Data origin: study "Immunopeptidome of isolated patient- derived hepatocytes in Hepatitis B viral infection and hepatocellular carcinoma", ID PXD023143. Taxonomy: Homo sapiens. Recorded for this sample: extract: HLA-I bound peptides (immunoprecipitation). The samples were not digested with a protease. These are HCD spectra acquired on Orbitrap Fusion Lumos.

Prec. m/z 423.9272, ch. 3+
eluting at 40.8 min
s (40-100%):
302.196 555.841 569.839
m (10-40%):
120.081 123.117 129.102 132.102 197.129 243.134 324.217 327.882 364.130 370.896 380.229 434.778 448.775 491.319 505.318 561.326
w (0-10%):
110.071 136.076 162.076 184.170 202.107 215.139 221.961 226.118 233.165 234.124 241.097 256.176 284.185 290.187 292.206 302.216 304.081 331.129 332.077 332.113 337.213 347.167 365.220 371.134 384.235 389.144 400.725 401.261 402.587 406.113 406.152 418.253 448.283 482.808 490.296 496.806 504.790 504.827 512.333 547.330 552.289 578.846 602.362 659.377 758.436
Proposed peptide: RVQKVRELEL
Chance of being right: 99%
Molecular formula: C55H100N18O16
Monoisotopic mass: 1268.7565 Da
Intensity explained: 34%
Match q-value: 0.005
Protein match: Major vault protein (MVP, Q14764)
Residues: 761-770
Protein's organism: Homo sapiens
Stretches of unproven order: R1-V2, R6-E7
Assigned peaks:
120.081	b(2)-NH3++
132.102	y(1)
243.134	y(2)-H2O
256.176	b(2)
384.235	b(3)
418.253	precursor-NH3+++
448.775	b(7)++
496.806	b(8)-NH3++
505.318	b(8)++
512.333	b(4)
561.326	b(9)-NH3++
569.839	b(9)++
659.377	y(5)
758.436	y(6)